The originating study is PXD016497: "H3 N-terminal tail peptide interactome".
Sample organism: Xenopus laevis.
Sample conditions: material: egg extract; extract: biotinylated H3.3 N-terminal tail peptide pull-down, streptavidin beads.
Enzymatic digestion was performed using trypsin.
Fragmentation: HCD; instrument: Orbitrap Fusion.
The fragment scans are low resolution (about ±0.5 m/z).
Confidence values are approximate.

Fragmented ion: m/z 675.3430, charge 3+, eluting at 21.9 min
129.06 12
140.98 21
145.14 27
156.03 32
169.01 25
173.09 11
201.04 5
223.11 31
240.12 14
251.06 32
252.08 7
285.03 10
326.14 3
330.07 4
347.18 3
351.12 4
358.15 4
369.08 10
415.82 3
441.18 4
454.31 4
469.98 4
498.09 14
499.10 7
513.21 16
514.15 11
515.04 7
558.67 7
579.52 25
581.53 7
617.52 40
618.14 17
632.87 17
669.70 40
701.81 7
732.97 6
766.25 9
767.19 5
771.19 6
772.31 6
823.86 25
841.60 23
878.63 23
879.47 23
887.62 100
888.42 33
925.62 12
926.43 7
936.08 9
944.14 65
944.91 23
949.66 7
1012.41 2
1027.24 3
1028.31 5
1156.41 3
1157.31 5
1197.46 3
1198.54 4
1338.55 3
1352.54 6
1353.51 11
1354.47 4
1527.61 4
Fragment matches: [(772.31, "y6"), (579.52, "y10^2"), (766.25, "y13^2 +EDE"), (887.62, "y15^2 +NE"), (944.14, "y16^2 +L"), (251.06, "b2 +HL"), (469.98, "b8^2"), (129.06, "y1-18"), (878.63, "y15-18^2"), (347.18, "b3-18"), (223.11, "a2"), (618.14, "b11-18^2 or b11-17^2"), (669.70, "precursor-18^3")]
Candidate: HLNEEDEARSAIRENIK (confidence 0.98)
Chemical formula: C83H138N28O31
Error: -0.5 ppm
Share of listed intensity explained: 40%
Bond coverage: 6 of 16
Order not shown by the fragments: N3-E4, E5-E7, R9-A11, I12-K17